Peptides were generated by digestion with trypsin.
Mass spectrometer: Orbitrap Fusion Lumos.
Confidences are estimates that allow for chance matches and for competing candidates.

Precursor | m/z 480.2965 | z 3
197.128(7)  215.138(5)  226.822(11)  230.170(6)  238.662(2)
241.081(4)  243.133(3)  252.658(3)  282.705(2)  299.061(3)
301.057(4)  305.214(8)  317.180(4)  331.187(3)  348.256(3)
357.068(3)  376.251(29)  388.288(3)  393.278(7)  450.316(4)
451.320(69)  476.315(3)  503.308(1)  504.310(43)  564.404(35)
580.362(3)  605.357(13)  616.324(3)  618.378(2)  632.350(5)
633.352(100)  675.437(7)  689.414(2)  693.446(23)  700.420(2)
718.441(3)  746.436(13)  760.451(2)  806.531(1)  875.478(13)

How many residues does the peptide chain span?
Peptide length = 7 residues.

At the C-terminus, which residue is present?
Lysine (K)

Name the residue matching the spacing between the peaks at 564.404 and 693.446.
Delta = 129.042; match: glutamate (E) (residue mass 129.043).

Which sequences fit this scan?
1) [TMTpro]-AQEIELK[TMTpro], probability 99%

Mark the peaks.
y1 (451.320), y2 (564.404), y2++ (282.705), y3 (693.446), y4 (806.531), b1 (376.251), b2 (504.310), b3 (633.352), b4 (746.436), b5 (875.478), y3-H2O (675.437), b3-NH3 (616.324), a1 (348.256), a2 (476.315), a3 (605.357), a4 (718.441), EI-CO internal (215.138), EI internal (243.133), tag ion (305.214)

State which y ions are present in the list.
y1, y2, y3 and y4.

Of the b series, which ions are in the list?
b1, b2, b3, b4 and b5.